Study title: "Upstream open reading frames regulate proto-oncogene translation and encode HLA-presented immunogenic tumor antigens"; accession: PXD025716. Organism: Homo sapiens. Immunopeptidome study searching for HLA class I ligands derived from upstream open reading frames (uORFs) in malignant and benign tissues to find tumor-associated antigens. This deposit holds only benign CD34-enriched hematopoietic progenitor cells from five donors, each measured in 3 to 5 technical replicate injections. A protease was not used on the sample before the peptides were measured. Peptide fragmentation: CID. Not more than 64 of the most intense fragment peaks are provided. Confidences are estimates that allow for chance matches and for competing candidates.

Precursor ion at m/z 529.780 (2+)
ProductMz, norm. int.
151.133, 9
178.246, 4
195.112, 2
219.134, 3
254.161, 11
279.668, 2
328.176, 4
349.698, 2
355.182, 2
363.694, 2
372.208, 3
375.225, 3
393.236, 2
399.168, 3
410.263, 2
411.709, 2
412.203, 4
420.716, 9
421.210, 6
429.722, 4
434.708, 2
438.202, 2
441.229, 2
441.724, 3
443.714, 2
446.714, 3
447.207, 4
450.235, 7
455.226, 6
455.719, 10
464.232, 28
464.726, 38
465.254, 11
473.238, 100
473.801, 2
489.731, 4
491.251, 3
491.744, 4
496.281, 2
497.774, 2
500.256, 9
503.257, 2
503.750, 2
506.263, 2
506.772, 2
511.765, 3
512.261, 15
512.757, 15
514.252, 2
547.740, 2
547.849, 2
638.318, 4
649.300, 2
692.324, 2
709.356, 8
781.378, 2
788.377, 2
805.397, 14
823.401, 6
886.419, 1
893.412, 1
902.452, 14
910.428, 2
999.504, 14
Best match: RPRMNANSL (almost certain)
Mods: none
Chemical formula: C42H75N17O13S
Calculated monoisotopic mass: 1057.5451 Da
Intensity explained: 31%
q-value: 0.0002
Residues the ladder does not order: M4-N5
Peaks accounted for: [(219.134, "y2"), (649.300, "y6"), (805.397, "y7"), (902.452, "y8"), (254.161, "b2"), (410.263, "b3"), (328.176, "b5(2+)"), (363.694, "b6(2+)"), (420.716, "b7(2+)"), (464.232, "b8(2+)"), (788.377, "y7-NH3"), (393.236, "b3-NH3"), (638.318, "b5-NH3"), (709.356, "b6-NH3"), (355.182, "b6-NH3(2+)"), (823.401, "b7-NH3"), (411.709, "b7-H2O(2+)"), (412.203, "b7-NH3(2+)"), (910.428, "b8-NH3"), (455.226, "b8-H2O(2+)"), (455.719, "b8-NH3(2+)")]